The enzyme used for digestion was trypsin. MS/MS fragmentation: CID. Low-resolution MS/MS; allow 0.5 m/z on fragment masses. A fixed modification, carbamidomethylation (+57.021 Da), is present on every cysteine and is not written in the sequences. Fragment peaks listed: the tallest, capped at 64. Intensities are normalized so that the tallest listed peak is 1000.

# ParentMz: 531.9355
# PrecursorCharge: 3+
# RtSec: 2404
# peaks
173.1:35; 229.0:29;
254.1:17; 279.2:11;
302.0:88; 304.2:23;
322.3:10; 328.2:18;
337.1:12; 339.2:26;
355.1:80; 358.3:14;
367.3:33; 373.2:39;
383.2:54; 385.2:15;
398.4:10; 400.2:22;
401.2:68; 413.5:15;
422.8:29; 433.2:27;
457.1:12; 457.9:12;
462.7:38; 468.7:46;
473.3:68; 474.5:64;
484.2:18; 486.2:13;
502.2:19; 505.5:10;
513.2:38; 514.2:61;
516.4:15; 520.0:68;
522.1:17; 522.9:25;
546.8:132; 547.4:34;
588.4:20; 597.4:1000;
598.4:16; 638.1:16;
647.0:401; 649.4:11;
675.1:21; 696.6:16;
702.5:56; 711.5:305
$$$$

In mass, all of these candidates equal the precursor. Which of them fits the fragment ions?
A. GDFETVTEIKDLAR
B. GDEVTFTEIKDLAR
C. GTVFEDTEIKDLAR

Choice B, GDEVTFTEIKDLAR. Count of matched b and y ions: 11 for A, 14 for B and 7 for C.

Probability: 0.90
Assigned peaks: 597.4: y10++, 647.0: y11++, 711.5: y12++, 546.8: y9++, 302.0: b3, 401.2: b4, 473.3: y8++, 383.2: b4-H2O, 173.1: b2, 422.8: y7++, 675.1: b12++